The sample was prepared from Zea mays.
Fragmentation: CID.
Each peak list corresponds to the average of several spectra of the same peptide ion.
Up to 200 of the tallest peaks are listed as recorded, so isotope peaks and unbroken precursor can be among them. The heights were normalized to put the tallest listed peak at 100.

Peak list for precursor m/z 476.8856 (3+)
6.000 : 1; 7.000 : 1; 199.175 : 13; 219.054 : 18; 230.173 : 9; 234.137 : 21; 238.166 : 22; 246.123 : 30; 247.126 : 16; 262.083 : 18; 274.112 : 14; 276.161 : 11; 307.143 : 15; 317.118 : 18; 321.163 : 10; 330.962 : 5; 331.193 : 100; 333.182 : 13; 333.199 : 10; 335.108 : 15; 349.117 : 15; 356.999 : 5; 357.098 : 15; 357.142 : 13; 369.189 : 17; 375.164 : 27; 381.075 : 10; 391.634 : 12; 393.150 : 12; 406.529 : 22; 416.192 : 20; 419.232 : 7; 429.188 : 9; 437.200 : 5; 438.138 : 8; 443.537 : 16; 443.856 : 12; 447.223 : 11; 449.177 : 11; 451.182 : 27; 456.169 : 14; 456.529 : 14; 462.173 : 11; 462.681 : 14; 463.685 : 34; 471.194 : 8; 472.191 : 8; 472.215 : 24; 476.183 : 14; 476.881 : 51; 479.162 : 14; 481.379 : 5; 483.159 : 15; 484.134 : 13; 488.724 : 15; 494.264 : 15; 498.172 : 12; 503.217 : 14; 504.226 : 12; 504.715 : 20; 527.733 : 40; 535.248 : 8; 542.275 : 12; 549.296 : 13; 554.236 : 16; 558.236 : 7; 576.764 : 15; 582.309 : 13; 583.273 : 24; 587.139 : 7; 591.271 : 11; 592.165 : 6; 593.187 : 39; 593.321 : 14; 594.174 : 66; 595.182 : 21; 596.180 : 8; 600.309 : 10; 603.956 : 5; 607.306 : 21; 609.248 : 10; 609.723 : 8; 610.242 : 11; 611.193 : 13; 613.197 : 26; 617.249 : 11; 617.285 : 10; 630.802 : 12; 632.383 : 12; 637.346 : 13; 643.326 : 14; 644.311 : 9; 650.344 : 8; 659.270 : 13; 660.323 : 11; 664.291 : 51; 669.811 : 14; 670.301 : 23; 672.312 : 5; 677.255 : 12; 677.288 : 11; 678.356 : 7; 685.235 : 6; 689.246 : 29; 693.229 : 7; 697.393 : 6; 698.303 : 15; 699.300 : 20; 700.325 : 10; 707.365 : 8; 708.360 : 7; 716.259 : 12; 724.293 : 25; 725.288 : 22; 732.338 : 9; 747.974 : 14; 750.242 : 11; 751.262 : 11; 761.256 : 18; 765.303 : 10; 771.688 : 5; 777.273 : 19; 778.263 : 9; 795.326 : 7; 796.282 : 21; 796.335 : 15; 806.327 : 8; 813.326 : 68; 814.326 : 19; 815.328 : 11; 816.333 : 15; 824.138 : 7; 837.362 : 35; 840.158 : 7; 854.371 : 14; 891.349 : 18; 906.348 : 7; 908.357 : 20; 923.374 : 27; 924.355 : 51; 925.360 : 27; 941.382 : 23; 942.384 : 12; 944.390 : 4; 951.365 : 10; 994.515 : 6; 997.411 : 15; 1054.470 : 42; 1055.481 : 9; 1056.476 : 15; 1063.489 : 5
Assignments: 234.137 y2 +SK; 331.193 y3 +P; 583.273 y5 +HD; 698.303 y6 +D; 813.326 y7 +N(+0.98); 941.382 y8 +Q; 471.194 y8^2+; 1054.470 y9 +L; 527.733 y9^2+; 664.291 y11^2+ +C(+57.02)L; 262.083 b2 +TC(+57.02); 375.164 b3 +L; 429.188 y4-NH3; 795.326 y7-H2O; 796.282 y7-NH3; 923.374 y8-H2O; 924.355 y8-NH3; 462.681 y8-NH3^2+; 476.881 parent^3+; 472.191 internal LQN(+0.98)D; 814.326 y7 isotope; 815.328 y7 2nd isotope; 925.360 y8-NH3 isotope; 942.384 y8 isotope; 1055.481 y9 isotope
Best candidate: TC(+57.02)LLQN(+0.98)DHDPSK [firm, 98%]
Modified residues: carbamidomethylation on C2 and deamidation on N6
Residues the ladder does not order: H8-D9, S11-K12